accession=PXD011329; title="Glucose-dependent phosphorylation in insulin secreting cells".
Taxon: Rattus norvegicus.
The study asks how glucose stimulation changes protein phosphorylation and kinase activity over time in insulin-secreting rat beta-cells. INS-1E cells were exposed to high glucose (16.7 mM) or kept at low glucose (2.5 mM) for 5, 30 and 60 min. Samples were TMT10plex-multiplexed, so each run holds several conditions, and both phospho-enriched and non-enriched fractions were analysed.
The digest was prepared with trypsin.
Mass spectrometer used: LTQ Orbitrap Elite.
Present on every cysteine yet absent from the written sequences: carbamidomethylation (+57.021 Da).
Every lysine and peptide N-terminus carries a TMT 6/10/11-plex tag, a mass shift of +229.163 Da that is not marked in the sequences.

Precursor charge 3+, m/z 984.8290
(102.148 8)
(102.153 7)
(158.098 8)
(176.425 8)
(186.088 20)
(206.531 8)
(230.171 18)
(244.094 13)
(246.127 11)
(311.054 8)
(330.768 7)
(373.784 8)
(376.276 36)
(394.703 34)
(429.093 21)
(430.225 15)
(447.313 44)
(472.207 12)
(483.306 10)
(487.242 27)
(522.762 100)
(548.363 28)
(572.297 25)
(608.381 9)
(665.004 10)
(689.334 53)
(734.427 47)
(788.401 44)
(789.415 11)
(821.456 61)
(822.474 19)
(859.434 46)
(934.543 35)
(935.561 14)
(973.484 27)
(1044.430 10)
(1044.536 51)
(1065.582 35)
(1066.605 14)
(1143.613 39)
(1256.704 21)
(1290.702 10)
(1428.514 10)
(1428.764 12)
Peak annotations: 376.28 is y1 +K; 447.31 is y2 +A; 548.36 is y3 +T; 734.43 is y5 +GE; 821.46 is y6 +S; 934.54 is y7 +L; 1065.58 is y8 +M; 689.33 is b5; 788.40 is b6 +V; 859.43 is b7 +A; 973.48 is b8 +N; 186.09 is int(AN); 244.09 is int(DGA); 230.17 is tag ion
What it could be:
* AEGSDVANAVLDGADCIMLSGETAK | 99%
Mods: only the fixed ones
Molecular formula: C117[13C]8H208N30[15N]2O45S2
Calculated monoisotopic mass: 2951.4622 Da
Precursor error: +1.0 ppm
Bond coverage: 11 of 24
Order taken from the database: A1-D5, A9-I17, G21-E22